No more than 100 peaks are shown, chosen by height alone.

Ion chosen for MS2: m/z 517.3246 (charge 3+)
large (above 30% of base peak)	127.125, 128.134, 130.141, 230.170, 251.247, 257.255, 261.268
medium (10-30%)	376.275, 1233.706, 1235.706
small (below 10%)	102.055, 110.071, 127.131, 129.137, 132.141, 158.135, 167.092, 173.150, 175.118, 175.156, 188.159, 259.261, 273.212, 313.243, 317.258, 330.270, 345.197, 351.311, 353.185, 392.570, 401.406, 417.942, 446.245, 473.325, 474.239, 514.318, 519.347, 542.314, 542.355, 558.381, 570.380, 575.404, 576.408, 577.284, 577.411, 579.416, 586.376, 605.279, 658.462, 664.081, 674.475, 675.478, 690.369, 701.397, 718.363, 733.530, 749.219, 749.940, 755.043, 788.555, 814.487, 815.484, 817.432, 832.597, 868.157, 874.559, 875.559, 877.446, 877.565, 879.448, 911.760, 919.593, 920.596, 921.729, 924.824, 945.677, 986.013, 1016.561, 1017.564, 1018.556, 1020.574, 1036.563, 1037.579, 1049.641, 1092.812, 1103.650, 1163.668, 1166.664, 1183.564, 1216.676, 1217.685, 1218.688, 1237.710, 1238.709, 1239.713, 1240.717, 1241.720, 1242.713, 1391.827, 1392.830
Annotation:
| m/z | ion |
|---|---|
| 102.06 | E immonium |
| 127.13 | tag reporter |
| 127.13 | tag reporter |
| 128.13 | tag reporter |
| 129.14 | tag reporter |
| 130.14 | tag reporter |
| 230.17 | whole tag |
| 345.20 | b1+ |
| 376.28 | y1+ |
| 446.25 | a2+ |
| 474.24 | b2+ |
| 577.28 | a3+ |
| 605.28 | b3+ |
| 690.37 | a4+ |
| 718.36 | b4+ |
| 733.53 | y2+ |
| 817.43 | b5+ |
| 832.60 | y3+ |
| 945.68 | y4+ |
Assignment: [+229.1629]-DEMLVK[+229.1629]K[+229.1629] [90%]
Theoretical neutral mass: 1548.9518 Da | Mass error: +0.1 ppm | Matched intensity: 36% | Precursor neutral mass: 1548.952 Da

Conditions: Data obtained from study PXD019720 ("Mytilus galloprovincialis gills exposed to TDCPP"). Species of origin: Mytilus galloprovincialis. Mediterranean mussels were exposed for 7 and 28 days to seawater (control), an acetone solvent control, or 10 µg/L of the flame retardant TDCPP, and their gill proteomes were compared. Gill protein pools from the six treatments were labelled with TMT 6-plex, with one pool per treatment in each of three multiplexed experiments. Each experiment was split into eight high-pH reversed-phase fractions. Sample conditions: run type: fraction series; material: gills; mixed conditions: control, solvent control (acetone) and TDCPP 10 µg/L at 7 and 28 days; extract: high pH reversed-phase peptide fraction; fraction: fraction 5. The digesting enzyme was trypsin. Source instrument: LTQ Orbitrap Elite.